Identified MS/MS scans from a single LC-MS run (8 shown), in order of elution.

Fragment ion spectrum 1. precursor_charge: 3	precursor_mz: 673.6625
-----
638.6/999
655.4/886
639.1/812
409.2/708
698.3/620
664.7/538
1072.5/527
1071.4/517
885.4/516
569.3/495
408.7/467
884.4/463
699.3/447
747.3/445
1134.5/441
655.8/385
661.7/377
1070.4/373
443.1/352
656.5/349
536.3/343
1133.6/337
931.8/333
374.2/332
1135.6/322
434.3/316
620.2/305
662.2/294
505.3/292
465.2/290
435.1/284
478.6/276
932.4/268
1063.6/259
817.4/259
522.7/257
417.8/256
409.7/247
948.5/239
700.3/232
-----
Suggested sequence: (+304.21)-EANQSLDAWEEQHR isolated at M+2 [98%]
Organism: Streptomyces formicae; Precursor neutral mass: 2017.966 Da (M+2 peak)
Annotated peaks:
  569.3 y4
  698.3 y5 +E
  884.4 y6 +W
  478.6 y7^2 +A
  1070.4 y8 +D
  434.3 b1 +(+304.21)-E
  505.3 b2 +A
  747.3 b4 +NQ
  417.8 b5^2 +S
  1133.6 b8 +LDA
  817.4 b5-17
  522.7 b7-18^2 or y13-18^3

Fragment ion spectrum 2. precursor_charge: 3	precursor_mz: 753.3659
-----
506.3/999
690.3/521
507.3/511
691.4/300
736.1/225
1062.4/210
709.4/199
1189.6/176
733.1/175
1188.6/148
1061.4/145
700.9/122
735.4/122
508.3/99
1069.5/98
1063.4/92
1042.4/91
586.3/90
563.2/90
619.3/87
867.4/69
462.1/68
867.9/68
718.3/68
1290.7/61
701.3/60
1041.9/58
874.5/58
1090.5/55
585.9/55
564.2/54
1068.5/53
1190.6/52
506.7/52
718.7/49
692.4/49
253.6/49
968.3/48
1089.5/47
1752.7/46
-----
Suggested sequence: (+304.21)-EGGAAPSGGTVTC(+57.02)WDPPHR isolated at M+2 [90%]
Organism: Streptomyces formicae; Precursor neutral mass: 2257.076 Da (M+2 peak)
Annotated peaks:
  506.3 y4
  253.6 y4^2
  1068.5 y8
  735.4 y13^2
  619.3 b4
  690.3 b5 +A
  874.5 b7 +PS
  1089.5 b10 +GGT
  1188.6 b11 +V
  1041.9 b18^2
  585.9 b11-18^2
  691.4 b5 iso1

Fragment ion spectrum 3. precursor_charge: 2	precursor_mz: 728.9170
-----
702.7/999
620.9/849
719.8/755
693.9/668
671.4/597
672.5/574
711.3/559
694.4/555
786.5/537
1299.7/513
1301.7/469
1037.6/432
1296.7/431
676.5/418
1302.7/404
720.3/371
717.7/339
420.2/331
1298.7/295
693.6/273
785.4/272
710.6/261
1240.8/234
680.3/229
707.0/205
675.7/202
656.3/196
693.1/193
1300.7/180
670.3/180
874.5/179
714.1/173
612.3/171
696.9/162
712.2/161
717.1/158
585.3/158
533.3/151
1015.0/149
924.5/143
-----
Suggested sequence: (+304.21)-DLHDAAAVALR isolated at M+1 [99%]
Precursor neutral mass: 1455.819 Da (M+1 peak)
Annotated peaks:
  671.4 y7
  786.5 y8 +D
  420.2 b1 +(+304.21)-D
  533.3 b2 +L
  670.3 b3 +H
  785.4 b4 +D
  719.8 precursor-18^2
  720.3 precursor-17^2

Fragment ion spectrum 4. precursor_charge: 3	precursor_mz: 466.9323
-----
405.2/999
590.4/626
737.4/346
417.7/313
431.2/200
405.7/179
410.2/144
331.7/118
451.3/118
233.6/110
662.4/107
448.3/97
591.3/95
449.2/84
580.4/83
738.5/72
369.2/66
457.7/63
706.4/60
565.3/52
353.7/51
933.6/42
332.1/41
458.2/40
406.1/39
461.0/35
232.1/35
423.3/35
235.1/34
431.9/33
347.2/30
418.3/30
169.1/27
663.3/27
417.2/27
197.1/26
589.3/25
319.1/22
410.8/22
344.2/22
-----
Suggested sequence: (+304.21)-VADFPVPHGR [99%]
Precursor neutral mass: 1397.775 Da; Cleavage: one end was not made by the enzyme
Annotated peaks:
  232.1 y2 +GR
  369.2 y3 +H
  233.6 y4^2 +P
  565.3 y5 +V
  662.4 y6 +P
  331.7 y6^2
  405.2 y7^2 +F
  590.4 b3 +(+304.21)-VAD
  737.4 b4 +F
  417.7 b5^2 +P
  933.6 b6 +V
  448.3 y4-18
  591.3 b3 iso1
  663.3 y6 iso1
  738.5 b4 iso1

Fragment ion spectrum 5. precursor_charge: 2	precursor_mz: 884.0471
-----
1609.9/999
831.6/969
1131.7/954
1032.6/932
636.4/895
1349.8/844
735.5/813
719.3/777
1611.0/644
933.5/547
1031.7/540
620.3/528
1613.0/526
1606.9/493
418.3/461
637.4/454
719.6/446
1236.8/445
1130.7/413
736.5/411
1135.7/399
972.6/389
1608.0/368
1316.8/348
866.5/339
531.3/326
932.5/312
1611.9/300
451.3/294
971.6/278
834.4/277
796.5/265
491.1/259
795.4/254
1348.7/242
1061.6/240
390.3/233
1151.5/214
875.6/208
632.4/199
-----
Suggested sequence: (+304.21)-ILTYHVVGQK(+304.21) isolated at M+1 [98%]
Organism: Streptomyces formicae; Precursor neutral mass: 1766.080 Da (M+1 peak)
Annotated peaks:
  451.3 y1 +K(+304.21)
  636.4 y3 +GQ
  735.5 y4 +V
  834.4 y5 +V
  971.6 y6 +H
  1348.7 y9 +LTY
  418.3 b1 +(+304.21)-I
  531.3 b2 +L
  632.4 b3 +T
  795.4 b4 +Y
  932.5 b5 +H
  1031.7 b6 +V
  1130.7 b7 +V
  390.3 a1
  637.4 y3 iso1
  736.5 y4 iso1

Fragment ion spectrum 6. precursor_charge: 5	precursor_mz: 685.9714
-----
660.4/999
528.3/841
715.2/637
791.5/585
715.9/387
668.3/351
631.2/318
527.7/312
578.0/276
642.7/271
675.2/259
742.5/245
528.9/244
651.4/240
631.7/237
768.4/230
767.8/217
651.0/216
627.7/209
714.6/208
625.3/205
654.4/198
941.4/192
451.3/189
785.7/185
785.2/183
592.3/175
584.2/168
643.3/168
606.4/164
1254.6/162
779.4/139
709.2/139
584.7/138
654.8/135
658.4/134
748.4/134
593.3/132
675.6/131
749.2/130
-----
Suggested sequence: (+304.21)-EYASADIETYSPQSPLGTGVN(+0.98)GK(+304.21)K(+304.21) [90%]
Organism: Streptomyces formicae; Precursor neutral mass: 3424.821 Da
Annotated peaks:
  451.3 y1 +K(+304.21)
  578.0 y5^2
  606.4 y6^2 +G
  631.7 y13^3
  660.4 y14^3 +S
  715.2 y15^3 +Y
  791.5 y17^3 +ET
  668.3 b3 +(+304.21)-EYA
  941.4 b6 +SAD

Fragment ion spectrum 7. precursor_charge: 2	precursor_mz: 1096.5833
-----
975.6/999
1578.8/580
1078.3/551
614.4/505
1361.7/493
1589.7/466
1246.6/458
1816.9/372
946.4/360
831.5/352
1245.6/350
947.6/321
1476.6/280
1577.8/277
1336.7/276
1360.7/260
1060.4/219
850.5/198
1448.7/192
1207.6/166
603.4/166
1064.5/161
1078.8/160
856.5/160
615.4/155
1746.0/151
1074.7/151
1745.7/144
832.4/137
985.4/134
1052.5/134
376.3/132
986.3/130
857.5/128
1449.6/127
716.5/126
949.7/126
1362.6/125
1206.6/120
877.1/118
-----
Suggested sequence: (+304.21)-AAGVLDDFLELEPAEAAR isolated at M+1 [99%]
Organism: Streptomyces formicae; Precursor neutral mass: 2191.152 Da (M+1 peak)
Annotated peaks:
  614.4 y6
  856.5 y8 +LE
  985.4 y9 +E
  1245.6 y11 +FL
  1360.7 y12 +D
  376.3 b1 +(+304.21)-A
  603.4 b4 +AGV
  716.5 b5 +L
  831.5 b6 +D
  946.4 b7 +D
  1206.6 b9 +FL
  1448.7 b11 +EL
  1577.8 b12 +E
  1746.0 b14 +PA
  615.4 y6 iso1
  832.4 b6 iso1
  1449.6 b11 iso1

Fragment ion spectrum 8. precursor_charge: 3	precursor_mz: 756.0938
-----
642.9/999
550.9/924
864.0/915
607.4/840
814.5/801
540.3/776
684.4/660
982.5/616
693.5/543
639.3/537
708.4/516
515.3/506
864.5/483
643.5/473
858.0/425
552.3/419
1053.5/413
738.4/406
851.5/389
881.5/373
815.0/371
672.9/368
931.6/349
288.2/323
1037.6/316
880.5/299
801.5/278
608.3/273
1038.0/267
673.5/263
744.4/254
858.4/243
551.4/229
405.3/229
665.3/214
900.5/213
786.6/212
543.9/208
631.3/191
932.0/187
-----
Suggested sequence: (+304.21)-VLGVLNEALATEIVC(+47.98)TLR [85%]; else something else [15%]
Organism: Streptomyces formicae; Precursor neutral mass: 2265.260 Da
Annotated peaks:
  288.2 y2 +LR
  540.3 y4 +C(+47.98)T
  639.3 y5 +V
  881.5 y7 +EI
  982.5 y8 +T
  1053.5 y9 +A
  932.0 y17^2
  673.5 b4
  786.6 b5 +L
  900.5 b6 +N
  607.4 b9^2 +EAL
  642.9 b10^2 +A
  693.5 b11^2 +T
  814.5 b13^2 +EI
  864.0 b14^2 +V
  1037.6 b17-18^2

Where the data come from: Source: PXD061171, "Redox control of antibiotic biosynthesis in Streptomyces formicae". The sample derives from Streptomyces formicae. Sample details: material: whole-cell biomass; medium: SFM agar; time: 5 days growth. Digest: trypsin. The fragmentation method was CID, and the measurements were made on Orbitrap Eclipse. MS2 resolution: low (0.5 m/z tolerance).